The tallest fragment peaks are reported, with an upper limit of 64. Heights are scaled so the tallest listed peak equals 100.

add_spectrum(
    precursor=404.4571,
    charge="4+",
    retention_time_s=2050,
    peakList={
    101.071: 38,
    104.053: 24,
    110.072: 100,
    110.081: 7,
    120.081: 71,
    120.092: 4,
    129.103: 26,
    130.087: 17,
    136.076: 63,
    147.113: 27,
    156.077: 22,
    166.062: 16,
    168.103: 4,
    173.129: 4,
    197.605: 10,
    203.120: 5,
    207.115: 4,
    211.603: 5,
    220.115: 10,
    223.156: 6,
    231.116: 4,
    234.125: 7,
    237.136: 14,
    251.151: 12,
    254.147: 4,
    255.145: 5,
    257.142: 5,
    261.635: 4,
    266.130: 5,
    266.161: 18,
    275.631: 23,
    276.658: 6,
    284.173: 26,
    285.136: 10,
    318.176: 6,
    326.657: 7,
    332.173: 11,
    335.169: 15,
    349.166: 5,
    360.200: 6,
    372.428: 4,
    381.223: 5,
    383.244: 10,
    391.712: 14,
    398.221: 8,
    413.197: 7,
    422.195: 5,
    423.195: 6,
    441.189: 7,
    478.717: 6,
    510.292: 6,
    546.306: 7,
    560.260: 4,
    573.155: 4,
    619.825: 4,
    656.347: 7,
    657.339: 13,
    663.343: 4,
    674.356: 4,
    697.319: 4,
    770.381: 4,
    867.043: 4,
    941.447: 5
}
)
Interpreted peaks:
- y1, 147.113
- y2, 284.173
- y3, 383.244
- y4, 546.306
- y5, 674.356
- b2, 251.151
- b3, 398.221
- b5, 663.343
- b5^2, 332.173
- b7, 941.447
- y1-18, 129.103
- y1-17, 130.087
- y2-18, 266.161
- y5-17, 657.339
- a2, 223.156
- internal VH, 237.136
- internal HF-28, 257.142
- internal HF, 285.136
- internal FHQ, 413.197
- internal HFH, 422.195
- internal FHQF, 560.260
- imm(Q), 101.071
- imm(M), 104.053
- imm(H), 110.072
- imm(F), 120.081
- imm(Y), 136.076
Proposed peptides:
1. IHFHQFMQYVHK	high
PTMs: none
Chemical formula: C77H107N21O16S
Monoisotopic mass: 1613.7925 Da
Error: +4.2 ppm
Backbone bonds with an ion: 8 of 11
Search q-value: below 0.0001
Source protein: Protein AFG1 (AFG1, P32317)
Precursor neutral mass: 1613.799 Da

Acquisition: The sample under study is from Saccharomyces cerevisiae. Sample conditions: material: mitochondria; genotype: wild type; method: Orbitrap Exploris 480, DDA positive mode. The enzyme used for digestion was trypsin. The technique used to fragment the peptides was HCD.